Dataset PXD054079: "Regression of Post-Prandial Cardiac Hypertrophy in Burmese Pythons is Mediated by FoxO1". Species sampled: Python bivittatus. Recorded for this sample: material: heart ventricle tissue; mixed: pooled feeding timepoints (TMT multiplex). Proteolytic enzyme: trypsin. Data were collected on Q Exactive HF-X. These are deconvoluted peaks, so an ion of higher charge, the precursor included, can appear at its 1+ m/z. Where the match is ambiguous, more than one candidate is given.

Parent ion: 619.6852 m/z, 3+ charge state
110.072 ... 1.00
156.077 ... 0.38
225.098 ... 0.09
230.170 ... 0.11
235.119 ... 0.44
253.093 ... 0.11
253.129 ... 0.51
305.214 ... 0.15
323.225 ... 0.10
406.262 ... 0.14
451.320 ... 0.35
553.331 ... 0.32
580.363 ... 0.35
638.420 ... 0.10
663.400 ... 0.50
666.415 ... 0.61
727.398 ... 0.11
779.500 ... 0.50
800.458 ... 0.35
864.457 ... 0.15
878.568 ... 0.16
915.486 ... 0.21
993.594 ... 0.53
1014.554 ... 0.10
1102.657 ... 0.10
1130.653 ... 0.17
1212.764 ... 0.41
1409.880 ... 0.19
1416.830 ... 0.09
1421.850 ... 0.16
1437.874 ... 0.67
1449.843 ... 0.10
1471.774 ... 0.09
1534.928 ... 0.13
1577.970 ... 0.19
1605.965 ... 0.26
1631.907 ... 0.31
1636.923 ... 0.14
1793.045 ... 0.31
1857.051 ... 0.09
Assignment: [+304.2071]-TFILVDHM[+15.9949]EK[+304.2071] - firm, 99%
Mods: a TMTpro tag on the N-terminus, oxidation on M8 and a TMTpro tag on K10
Monoisotopic mass: 1856.0363 Da
Mass error: -1.4 ppm
From protein: Sugar phosphate phosphatase (ARMT1, A0A9F2WCA6)
Measured neutral mass: 1856.034 Da
Stretches of unproven order: none
Fragment ions:
451.320 y1
580.363 y2
727.398 y3
864.457 y4
406.262 b1
553.331 b2
666.415 b3
779.500 b4
878.568 b5
993.594 b6
1130.653 b7
663.400 y3-CH4SO
800.458 y4-CH4SO
915.486 y5-CH4SO
1014.554 y6-CH4SO
638.420 a3
1102.657 a7
1857.051 parent
225.098 DH-CO internal
253.093 DH internal
110.072 Imm-H
305.214 intact tag